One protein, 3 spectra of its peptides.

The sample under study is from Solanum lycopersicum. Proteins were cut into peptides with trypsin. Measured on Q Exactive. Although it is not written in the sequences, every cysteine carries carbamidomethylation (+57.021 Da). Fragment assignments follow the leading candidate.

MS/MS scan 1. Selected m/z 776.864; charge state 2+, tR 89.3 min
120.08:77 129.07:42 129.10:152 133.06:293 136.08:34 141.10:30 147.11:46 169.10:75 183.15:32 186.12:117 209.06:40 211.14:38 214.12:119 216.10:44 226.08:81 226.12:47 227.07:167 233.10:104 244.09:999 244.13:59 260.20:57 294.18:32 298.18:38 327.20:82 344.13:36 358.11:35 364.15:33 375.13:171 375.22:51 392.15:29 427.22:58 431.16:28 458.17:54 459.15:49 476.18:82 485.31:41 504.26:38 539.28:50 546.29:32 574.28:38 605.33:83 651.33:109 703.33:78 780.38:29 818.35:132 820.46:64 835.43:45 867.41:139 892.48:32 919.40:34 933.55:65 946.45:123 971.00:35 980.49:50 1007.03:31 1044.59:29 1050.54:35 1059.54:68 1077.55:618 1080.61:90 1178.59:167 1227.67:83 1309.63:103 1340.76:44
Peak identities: 260.20 y2 | 375.22 y3 | 504.26 y4 | 651.33 y5 | 780.38 y6 | 867.41 y7 | 980.49 y8 | 1077.55 y9 | 539.28 y9(2+) | 1178.59 y10 | 1309.63 y11 | 244.09 b2 | 375.13 b3 | 476.18 b4 | 1059.54 y9-H2O | 226.08 b2-H2O | 227.07 b2-NH3 | 358.11 b3-NH3 | 458.17 b4-H2O | 459.15 b4-NH3 | 216.10 a2 | 183.15 int(PL-CO) | 211.14 int(PL) | 233.10 int(MT) | 244.13 int(DK) | 298.18 int(PLS) | 364.15 int(SEF) | 392.15 int(FED) | 427.22 int(PLSE) | 703.33 int(PLSEFE) | 120.08 immonium F
Potential peptides:
#1 DQMTPLSEFEDKL: near certain, 99%

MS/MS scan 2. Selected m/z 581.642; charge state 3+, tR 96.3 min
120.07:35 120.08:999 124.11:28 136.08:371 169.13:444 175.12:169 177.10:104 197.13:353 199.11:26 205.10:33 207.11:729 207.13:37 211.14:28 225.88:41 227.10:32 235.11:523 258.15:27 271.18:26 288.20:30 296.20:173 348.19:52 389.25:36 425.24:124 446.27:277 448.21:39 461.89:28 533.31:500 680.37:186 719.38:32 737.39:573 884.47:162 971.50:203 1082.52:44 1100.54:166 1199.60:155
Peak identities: 175.12 y1 | 288.20 y2 | 389.25 y3 | 446.27 y4 | 533.31 y5 | 680.37 y6 | 737.39 y7 | 884.47 y8 | 971.50 y9 | 1100.54 y10 | 1199.60 y11 | 235.11 b2 | 348.19 b3 | 271.18 y2-NH3 | 258.15 y5-H2O(2+) | 719.38 y7-H2O | 1082.52 y10-H2O | 207.11 a2 | 169.13 int(PV-CO) | 177.10 int(FG-CO) | 197.13 int(PV) | 205.10 int(FG) | 211.14 int(LP) | 296.20 int(PVV) | 425.24 int(PVVE) | 120.08 immonium F | 136.08 immonium Y
Potential peptides:
#1 AYLPVVESFGFSGTLR: near certain, 99%

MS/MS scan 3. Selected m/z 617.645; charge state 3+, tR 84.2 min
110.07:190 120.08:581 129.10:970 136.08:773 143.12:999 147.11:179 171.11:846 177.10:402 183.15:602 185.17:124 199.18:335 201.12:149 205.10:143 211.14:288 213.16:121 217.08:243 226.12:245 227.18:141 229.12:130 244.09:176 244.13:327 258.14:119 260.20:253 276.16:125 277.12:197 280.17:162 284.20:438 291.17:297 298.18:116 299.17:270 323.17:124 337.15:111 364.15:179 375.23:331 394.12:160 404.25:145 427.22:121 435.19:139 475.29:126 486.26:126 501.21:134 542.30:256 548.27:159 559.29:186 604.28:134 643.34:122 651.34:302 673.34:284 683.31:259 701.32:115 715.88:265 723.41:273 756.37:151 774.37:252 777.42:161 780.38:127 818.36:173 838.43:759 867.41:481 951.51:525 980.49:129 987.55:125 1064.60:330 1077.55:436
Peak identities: 260.20 y2 | 375.23 y3 | 651.34 y5 | 780.38 y6 | 867.41 y7 | 980.49 y8 | 1077.55 y9 | 171.11 b2 | 542.30 b5 | 673.34 b6 | 774.37 b7 | 486.26 y4-H2O | 756.37 b7-H2O | 427.22 b8-H2O(2+) | 143.12 a2 | 280.17 int(PLS-H2O) | 298.18 int(PLS) | 364.15 int(SEF) | 120.08 immonium F
Potential peptides:
#1 GLKDQMTPLSEFEDKL: near certain, 99%

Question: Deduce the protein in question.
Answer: Elongation factor 2 (LOC101254320, A0A3Q7HMR2).

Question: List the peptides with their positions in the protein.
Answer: AYLPVVESFGFSGTLR (771-786), GLKDQMTPLSEFEDKL (828-843), DQMTPLSEFEDKL (831-843).

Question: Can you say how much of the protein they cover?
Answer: Coverage 4% (32/843 residues).